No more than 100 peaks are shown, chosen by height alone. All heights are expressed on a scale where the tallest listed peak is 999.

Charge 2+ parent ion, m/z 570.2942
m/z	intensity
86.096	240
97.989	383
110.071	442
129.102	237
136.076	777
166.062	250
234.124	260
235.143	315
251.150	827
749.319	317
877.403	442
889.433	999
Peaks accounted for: 86.10 (Imm-L/I), 110.07 (Imm-H), 251.15 (b2), 889.43 (y8)
Top candidate: LHSENGDLVR
Reliability: tentative, 60%
Other contenders: none of these, tentative, 40%

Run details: Source species: Caenorhabditis elegans. The sample: material: whole animals, neuronal proteins labelled by TurboID; genotype: pkc-1(nj3) loss of function; pan-neuronal TurboID; time: young adult; extract: streptavidin-enriched proteins, total peptides. Protease: trypsin. Recorded with HCD fragmentation (instrument: Q Exactive HF).